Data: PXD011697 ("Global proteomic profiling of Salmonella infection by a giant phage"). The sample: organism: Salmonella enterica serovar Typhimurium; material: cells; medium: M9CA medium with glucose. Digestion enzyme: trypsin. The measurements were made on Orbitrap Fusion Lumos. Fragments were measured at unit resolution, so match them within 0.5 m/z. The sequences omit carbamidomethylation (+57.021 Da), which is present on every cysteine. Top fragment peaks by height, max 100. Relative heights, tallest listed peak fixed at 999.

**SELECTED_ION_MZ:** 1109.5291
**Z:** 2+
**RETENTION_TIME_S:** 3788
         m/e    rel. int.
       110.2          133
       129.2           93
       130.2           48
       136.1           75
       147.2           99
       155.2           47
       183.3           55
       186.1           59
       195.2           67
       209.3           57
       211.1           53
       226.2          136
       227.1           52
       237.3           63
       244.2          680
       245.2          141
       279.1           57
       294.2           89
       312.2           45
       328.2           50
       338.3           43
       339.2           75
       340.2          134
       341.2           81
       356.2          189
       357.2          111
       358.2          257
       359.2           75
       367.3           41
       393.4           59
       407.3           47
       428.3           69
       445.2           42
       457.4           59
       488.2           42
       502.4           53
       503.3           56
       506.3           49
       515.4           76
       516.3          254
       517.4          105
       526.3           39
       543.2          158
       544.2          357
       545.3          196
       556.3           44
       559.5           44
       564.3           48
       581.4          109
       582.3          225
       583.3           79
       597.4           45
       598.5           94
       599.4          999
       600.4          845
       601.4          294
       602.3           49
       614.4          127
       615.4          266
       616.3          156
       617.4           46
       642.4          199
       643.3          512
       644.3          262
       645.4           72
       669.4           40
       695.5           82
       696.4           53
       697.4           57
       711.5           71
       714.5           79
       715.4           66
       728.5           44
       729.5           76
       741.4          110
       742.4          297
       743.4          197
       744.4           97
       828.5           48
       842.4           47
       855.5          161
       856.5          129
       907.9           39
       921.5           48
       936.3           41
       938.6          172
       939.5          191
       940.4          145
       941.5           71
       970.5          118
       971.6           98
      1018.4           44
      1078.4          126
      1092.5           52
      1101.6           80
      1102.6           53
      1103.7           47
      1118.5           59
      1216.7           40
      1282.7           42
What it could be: {"GQ[+0.9840]YGHVVIDM[+15.9949]YPLEPGSNPK": 0.75}
Precursor neutral mass: 2217.044 Da
Matched peaks: y6 at 599.4, y2 at 244.2, b6 at 643.3, b5 at 544.2, b7 at 742.4, a6 at 615.4, b6 isotope at 644.3, y3 at 358.2, a5 at 516.3, y6-17 at 582.3, y9 at 938.6, b8 at 855.5, y2-18 at 226.2, y3-18 at 340.2, imm H at 110.2, b9 at 970.5, y6-18 at 581.4, y1 at 147.2, y1-18 at 129.2, y10 at 1101.6, a7 at 714.5, y6-17 isotope at 583.3, imm Y at 136.1, y3 isotope at 359.2, y7-17 at 711.5, y4-17 at 428.3, y10 isotope at 1102.6, y5 at 502.4, y9-17 at 921.5, y7 at 728.5, y4 at 445.2, b5-18 at 526.3